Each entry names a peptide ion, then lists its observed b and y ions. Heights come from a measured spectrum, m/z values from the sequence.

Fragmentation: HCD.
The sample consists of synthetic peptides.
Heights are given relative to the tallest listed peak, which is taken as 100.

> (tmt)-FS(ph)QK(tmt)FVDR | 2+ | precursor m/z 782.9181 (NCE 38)
175.119	100	y1
290.146	9	y2
377.239	21	b1
389.214	6	y3
447.274	4	y5++
511.303	8	y6++
536.283	12	y4
544.237	1	b2
638.349	1	b6++
695.862	5	b7++
893.541	4	y5
1021.599	8	y6
1390.717	2	b7

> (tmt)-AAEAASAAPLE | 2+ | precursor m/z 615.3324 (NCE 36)
148.060	7	y1
261.145	40	y2
301.207	8	b1
358.197	100	y3
372.244	10	b2
429.234	6	y4
501.287	27	b3
572.324	40	b4
643.361	40	b5
730.393	58	b6
801.430	77	b7
872.468	76	b8

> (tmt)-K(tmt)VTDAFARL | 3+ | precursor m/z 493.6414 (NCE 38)
132.102	5	y1
294.218	16	b1++
343.752	11	b2++
394.276	5	b3++
451.789	100	b4++
487.308	57	b5++
506.309	3	y4
560.842	51	b6++
577.346	43	y5
596.361	30	b7++
692.373	8	y6
793.420	8	y7
892.489	5	y8

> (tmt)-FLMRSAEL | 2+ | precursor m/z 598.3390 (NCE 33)
132.102	14	y1
261.145	5	y2
377.239	24	b1
389.236	39	b4++
432.752	10	b5++
468.270	18	b6++
490.323	24	b2
532.792	100	b7++
575.315	8	y5
621.363	22	b3
706.355	16	y6
1064.576	4	b7

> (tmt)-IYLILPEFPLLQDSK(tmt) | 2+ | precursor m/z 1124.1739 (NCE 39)
343.254	44	b1
376.276	10	y1
463.308	43	y2
506.318	73	b2
578.335	12	y3
619.402	100	b3
706.393	15	y4
732.486	61	b4
819.477	13	y5
845.570	24	b5
932.561	3	y6
1029.614	27	y7
1071.665	3	b7
1176.683	9	y8
1218.734	1	b8
1305.725	2	y9
1402.778	22	y10
1515.862	4	y11
1628.946	1	y12

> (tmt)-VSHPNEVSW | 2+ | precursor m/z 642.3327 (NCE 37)
205.097	8	y1
292.129	9	y2
325.695	1	b4++
329.239	10	b1
382.716	50	b5++
416.271	31	b2
447.238	62	b6++
496.772	6	b7++
540.288	2	b8++
553.330	100	b3
731.336	1	y6
764.425	4	b5
893.468	7	b6
992.536	1	b7

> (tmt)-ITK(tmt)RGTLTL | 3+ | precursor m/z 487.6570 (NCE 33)
132.102	67	y1
233.150	100	y2
401.284	33	b3++
444.302	100	b2
559.858	33	y8++

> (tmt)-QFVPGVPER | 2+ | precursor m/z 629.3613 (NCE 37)
175.119	76	y1
304.162	2	y2
358.229	66	b1
401.214	28	y3
500.283	5	y4
505.297	87	b2
557.304	5	y5
604.366	100	b3
654.357	80	y6
753.425	24	y7
758.440	44	b5
857.508	38	b6
900.494	50	y8
1083.604	11	b8

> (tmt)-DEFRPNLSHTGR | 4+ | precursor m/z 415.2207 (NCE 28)
167.098	1	y3++
175.119	10	y1
232.140	21	y2
235.627	35	y4++
279.143	10	y5++
294.491	2	y8+++
333.188	100	y3
335.685	2	y6++
345.197	22	b1
389.208	19	b4++
392.707	2	y7++
395.548	60	y10+++
437.735	2	b5++
438.562	8	y11+++
441.233	11	y8++
442.565	9	b9+++
470.247	41	y4
474.240	44	b2
476.247	4	b10+++
494.756	81	b6++
495.255	46	b11+++
551.298	27	b7++
557.279	11	y5
594.814	59	b8++
621.308	2	b3
657.339	1	y11++
663.344	2	b9++

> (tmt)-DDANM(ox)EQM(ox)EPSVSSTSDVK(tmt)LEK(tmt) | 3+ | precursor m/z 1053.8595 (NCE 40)
345.197	33	b1
376.276	56	y1
460.224	100	b2
488.334	12	y4++
505.318	30	y2
531.261	40	b3
537.868	78	y5++
595.381	11	y6++
618.402	41	y3
638.897	16	y7++
645.304	86	b4
689.421	14	y8++
732.937	18	y9++
776.453	22	y10++
792.340	19	b5
825.988	16	y11++
869.504	6	y12++
918.030	65	y13++
921.382	23	b6
975.660	34	y4
1049.441	19	b7
1074.729	28	y5
1189.756	13	y6
1196.476	5	b8
1276.788	22	y7
1325.519	3	b9
1377.835	10	y8
1464.867	11	y9
1551.899	22	y10
1835.053	8	y13